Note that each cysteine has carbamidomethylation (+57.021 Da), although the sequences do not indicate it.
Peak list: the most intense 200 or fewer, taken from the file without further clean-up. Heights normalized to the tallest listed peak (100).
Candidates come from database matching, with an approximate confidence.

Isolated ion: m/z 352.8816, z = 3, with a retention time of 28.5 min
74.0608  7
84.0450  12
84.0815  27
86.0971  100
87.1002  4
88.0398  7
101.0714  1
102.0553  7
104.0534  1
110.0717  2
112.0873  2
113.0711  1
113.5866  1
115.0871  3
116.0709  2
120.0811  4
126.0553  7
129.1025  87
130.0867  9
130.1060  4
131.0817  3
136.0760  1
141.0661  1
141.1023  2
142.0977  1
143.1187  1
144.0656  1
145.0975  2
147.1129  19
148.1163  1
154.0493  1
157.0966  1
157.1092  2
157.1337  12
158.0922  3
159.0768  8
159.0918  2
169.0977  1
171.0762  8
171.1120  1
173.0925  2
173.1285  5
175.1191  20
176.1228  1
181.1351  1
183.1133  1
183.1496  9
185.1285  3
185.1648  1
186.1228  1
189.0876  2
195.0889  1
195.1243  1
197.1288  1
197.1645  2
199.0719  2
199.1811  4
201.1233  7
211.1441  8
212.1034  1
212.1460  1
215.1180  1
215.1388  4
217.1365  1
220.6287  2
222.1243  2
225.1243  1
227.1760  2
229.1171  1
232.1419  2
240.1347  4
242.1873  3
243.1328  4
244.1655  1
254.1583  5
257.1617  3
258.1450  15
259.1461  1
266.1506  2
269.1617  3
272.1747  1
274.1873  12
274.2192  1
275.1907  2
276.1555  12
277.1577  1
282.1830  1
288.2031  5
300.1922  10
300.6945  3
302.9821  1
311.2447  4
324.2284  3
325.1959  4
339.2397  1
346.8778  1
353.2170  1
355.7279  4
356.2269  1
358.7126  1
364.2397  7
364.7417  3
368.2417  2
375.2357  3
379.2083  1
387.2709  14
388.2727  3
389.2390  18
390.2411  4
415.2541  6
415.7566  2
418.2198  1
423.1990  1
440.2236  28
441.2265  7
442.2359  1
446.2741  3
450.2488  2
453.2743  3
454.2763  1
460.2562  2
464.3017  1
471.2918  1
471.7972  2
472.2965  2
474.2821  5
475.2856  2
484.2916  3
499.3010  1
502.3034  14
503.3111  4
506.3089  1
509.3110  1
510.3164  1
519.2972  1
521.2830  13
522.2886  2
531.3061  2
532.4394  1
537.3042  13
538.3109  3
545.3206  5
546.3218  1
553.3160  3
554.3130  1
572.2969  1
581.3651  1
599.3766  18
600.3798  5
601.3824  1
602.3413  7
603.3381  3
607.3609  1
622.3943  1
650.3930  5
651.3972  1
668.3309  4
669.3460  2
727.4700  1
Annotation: 147.1129 y1, 74.0608 y1++, 276.1555 y2, 389.2390 y3, 195.1243 y3++, 599.3766 y5, 300.1922 y5++, 727.4700 y6, 364.2397 y6++, 464.3017 y8++, 129.1025 y1-H2O, 130.0867 y1-NH3, 258.1450 y2-H2O, 581.3651 y5-H2O, 355.7279 y6-NH3++, 199.0719 b2-H2O, 220.6287 b4-H2O++, 537.3042 b5-H2O, 650.3930 b6-H2O, 102.0553 a1, 189.0876 a2, 346.8778 precursor-H2O+++, 324.2284 int. PLL, 339.2397 int. LKP, 453.2743 int. PLLE, 84.0450 E-H2O immonium, 84.0815 K-NH3 immonium, 86.0971 L/I immonium, 87.1002 L/I immonium isotope, 130.1060 y1-H2O isotope, 148.1163 y1 isotope, 259.1461 y2-H2O isotope, 277.1577 y2 isotope, 300.6945 y5++ isotope, 356.2269 y6-NH3++ isotope, 364.7417 y6++ isotope, 390.2411 y3 isotope, 454.2763 int. PLLE isotope, 538.3109 b5-H2O isotope, 600.3798 y5 isotope, 601.3824 y5 2nd isotope, 651.3972 b6-H2O isotope
Peptide: ESLKPLLEK
Match probability: 99%
Elemental formula: C48H85N11O15
Intensity explained: 53%
Cleavages seen: 6 of 8
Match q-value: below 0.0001
Protein match: SigH putative RNA polymerase sigma factor (sigH, Q0RD56)
Location: 239-247
Protein's organism: Frankia alni

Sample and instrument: The analysed material came from Frankia alni ACN14a. The sample: strain: ACN14a. Digestion: trypsin. Instrument used: Q Exactive.